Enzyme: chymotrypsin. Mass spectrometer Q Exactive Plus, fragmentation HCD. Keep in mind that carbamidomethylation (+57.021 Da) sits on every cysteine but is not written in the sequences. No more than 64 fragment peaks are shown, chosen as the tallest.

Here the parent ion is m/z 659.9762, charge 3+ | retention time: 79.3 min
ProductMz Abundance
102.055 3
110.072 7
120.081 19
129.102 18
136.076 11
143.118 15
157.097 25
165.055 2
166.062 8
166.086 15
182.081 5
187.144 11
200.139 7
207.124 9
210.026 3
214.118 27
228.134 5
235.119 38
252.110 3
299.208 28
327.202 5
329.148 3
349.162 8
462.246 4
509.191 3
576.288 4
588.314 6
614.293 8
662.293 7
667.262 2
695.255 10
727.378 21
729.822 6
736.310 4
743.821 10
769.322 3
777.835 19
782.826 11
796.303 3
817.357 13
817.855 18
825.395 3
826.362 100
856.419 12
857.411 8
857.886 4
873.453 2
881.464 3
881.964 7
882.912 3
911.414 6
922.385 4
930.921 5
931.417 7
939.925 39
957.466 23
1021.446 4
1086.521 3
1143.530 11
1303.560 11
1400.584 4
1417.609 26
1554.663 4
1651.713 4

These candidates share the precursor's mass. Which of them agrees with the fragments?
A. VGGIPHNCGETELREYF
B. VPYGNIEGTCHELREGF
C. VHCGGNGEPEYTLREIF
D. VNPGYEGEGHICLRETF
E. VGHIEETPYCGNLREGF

A - VGGIPHNCGETELREYF. Matched b and y ions by option: 21 for A, 2 for B, 2 for C, 5 for D and 4 for E.

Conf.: 99%
Peak labels: 826.362 -> y13++, 939.925 -> y16++, 235.119 -> PH internal, 299.208 -> a4, 214.118 -> b3, 1417.609 -> y11, 157.097 -> b2, 957.466 -> y7, 727.378 -> y5, 777.835 -> y12++, 120.081 -> imm. F, 129.102 -> a2, 817.855 -> y13-NH3++, 166.086 -> y1, 817.357 -> y13-H2O++, 856.419 -> y6, 1143.530 -> y9, 136.076 -> imm. Y, 1303.560 -> y10, 695.255 -> PHNCGE internal, 207.124 -> PH-CO internal, 349.162 -> PHN internal, 614.293 -> y4, 931.417 -> y16-NH3++, 110.072 -> imm. H, 911.414 -> y15++, 228.134 -> GGI internal, 930.921 -> y16-H2O++, 327.202 -> b4, 462.246 -> IPHN internal, 1651.713 -> y13, 1021.446 -> b10, 1400.584 -> y11-NH3, 1554.663 -> y12, 252.110 -> HN internal, 769.322 -> y12-NH3++, 509.191 -> PHNC internal, 102.055 -> imm. E, 825.395 -> b15++, 329.148 -> y2, 882.912 -> y14++